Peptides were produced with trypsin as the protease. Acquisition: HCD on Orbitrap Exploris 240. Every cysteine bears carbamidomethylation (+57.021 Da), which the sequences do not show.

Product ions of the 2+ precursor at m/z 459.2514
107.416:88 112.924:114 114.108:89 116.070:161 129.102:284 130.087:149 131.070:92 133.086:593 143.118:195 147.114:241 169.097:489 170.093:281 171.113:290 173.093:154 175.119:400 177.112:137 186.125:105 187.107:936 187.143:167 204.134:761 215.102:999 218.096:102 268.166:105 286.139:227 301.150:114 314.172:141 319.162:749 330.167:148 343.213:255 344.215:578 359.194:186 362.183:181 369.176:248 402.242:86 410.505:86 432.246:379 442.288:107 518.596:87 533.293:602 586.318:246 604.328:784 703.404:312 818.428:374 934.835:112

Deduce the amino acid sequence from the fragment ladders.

Precursor m/z 459.2514, charge 2+, neutral mass 916.488 Da.

y ions in order from the C-terminus, measured from water plus a proton (19.018):
y1 147.114: +128.096 = K
y2 204.134: +57.020 = G
y3 319.162: +115.028 = D
y4 432.246: +113.084 = L/I
y5 533.293: +101.047 = T
y6 604.328: +71.035 = A
y7 703.404: +99.076 = V
y8 818.428: +115.024 = D
Going from the last y ion to the whole peptide (MH+): 99.07 = V

The b series is read from the N-terminus and starts from a proton (1.007):
b2 215.102: +214.095 = a gap, perhaps D + V
b3 314.172: +99.070 = V

Result: VDVATLDGK, 916.487 Da (calculated). Caveat: nothing in these steps tells L from I.

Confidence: very strong, 99%
What each peak is:
m/z 129.102: y1-H2O+
m/z 130.087: y1-NH3+
m/z 143.118: int VA-CO
m/z 147.114: y1+
m/z 171.113: int VA
m/z 173.093: int AT
m/z 186.125: y2-H2O+
m/z 187.107: a2+
m/z 204.134: y2+
m/z 215.102: b2+
m/z 286.139: int DVA
m/z 301.150: y3-H2O+
m/z 314.172: b3+
m/z 319.162: y3+
m/z 330.167: int TLD
m/z 432.246: y4+
m/z 533.293: y5+
m/z 586.318: y6-H2O+
m/z 604.328: y6+
m/z 703.404: y7+
m/z 818.428: y8+